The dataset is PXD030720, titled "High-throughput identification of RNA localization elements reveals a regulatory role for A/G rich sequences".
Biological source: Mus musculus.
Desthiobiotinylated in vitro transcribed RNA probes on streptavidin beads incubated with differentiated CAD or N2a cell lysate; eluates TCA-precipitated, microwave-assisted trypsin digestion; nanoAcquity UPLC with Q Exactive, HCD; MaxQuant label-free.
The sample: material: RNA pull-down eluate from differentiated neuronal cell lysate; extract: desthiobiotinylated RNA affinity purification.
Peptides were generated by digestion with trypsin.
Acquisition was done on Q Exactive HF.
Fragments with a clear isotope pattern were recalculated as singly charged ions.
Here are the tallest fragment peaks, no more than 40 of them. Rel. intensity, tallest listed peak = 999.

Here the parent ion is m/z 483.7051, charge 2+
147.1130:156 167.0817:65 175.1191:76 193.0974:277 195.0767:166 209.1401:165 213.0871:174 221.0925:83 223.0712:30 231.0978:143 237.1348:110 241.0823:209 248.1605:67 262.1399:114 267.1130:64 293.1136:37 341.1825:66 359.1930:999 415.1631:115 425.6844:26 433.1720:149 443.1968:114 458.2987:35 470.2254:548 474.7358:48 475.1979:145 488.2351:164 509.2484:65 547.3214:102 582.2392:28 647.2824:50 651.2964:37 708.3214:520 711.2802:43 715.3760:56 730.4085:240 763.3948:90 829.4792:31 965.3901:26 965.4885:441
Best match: EEGYEPDK (99%)
Modifications: none
Mass error: -2.2 ppm
Share of listed intensity explained: 60%
Backbone bonds with an ion: 6 of 7
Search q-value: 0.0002
Protein match: Microtubule-associated protein 1B (Map1b, P14873)
Residues: 1028-1035
Measured neutral mass: 965.396 Da
Residues the ladder does not order: none
Peak assignments: 359.1930 -> y3, 470.2254 -> y4-H2O, 708.3214 -> y6, 193.0974 -> GY-CO internal, 241.0823 -> b2-H2O, 213.0871 -> PD internal, 488.2351 -> y4, 147.1130 -> y1, 475.1979 -> parent-NH3++, 231.0978 -> a2, 262.1399 -> y2, 221.0925 -> GY internal, 341.1825 -> y3-H2O, 651.2964 -> y5, 293.1136 -> YE internal